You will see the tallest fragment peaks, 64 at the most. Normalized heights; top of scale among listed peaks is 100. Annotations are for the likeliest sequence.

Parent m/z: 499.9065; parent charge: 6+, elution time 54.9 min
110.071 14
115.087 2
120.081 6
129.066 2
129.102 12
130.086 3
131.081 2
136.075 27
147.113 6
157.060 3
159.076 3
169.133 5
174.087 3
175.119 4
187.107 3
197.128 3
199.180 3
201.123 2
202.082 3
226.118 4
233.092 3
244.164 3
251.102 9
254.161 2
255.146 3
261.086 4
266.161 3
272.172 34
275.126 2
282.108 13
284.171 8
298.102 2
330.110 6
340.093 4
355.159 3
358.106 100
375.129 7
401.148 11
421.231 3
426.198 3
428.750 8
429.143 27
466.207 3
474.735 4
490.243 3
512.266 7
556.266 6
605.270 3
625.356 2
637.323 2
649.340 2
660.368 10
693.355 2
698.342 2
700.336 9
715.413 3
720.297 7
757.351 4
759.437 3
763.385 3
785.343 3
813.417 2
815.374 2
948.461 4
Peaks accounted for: y1 147.113, y2 284.171, y3 421.231, y5 649.340, y6 763.385, y8 948.461, y8(2+) 474.735, y9(2+) 556.266, b2 202.082, y1-H2O 129.102, y1-NH3 130.086, y2-H2O 266.161, a2 174.087, H immonium 110.071, Y immonium 136.075
Proposed peptides:
* NSSYVHGGVDASGKPQEAVYGQNDIHHK	0.90
Chemical formula: C128H192N40O44 | Calculated monoisotopic mass: 2993.4016 Da | Matched intensity: 22% | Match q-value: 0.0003 | Protein: Ras GTPase-activating protein-binding protein 2 (G3bp2, P97379) | Protein positions: 37-64 | Taxon: Mus musculus

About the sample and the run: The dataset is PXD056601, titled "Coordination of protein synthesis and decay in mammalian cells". Organism of origin: Mus musculus. Cleaved with trypsin. MS instrument: Orbitrap Exploris 480 | fragmentation: HCD.